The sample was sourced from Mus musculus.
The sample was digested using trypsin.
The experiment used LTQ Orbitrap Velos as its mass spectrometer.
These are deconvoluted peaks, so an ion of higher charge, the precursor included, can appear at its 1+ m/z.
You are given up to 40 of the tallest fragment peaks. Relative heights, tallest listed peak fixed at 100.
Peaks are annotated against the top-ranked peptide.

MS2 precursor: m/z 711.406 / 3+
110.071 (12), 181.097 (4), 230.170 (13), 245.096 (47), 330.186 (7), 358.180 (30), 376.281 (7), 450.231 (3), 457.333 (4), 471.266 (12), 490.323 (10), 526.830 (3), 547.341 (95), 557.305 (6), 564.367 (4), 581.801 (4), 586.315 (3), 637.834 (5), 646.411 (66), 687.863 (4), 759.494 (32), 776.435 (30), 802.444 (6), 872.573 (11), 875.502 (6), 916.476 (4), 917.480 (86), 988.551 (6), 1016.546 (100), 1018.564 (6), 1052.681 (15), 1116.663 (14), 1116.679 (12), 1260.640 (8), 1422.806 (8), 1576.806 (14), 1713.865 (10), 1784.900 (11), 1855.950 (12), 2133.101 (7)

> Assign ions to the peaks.
376.281	y_1+
490.323	y_2+
547.341	y_3+
646.411	y_4+
759.494	y_5+
872.573	y_6+
1116.663	y_8+
457.333	b_2+
802.444	b_5+
917.480	b_6+
1016.546	b_7+
557.305	b_8++
1260.640	b_9+
450.231	b_6-H2O++
1422.806	b_11-CH4SO+
988.551	a_7+
245.096	PM[+15.9949] internal
358.180	PM[+15.9949]I internal
471.266	PM[+15.9949]IL internal
230.170	tag ion

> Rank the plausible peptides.
1. VK[+229.1629]DTEDVPM[+15.9949]ILVGNK[+229.1629] (0.98)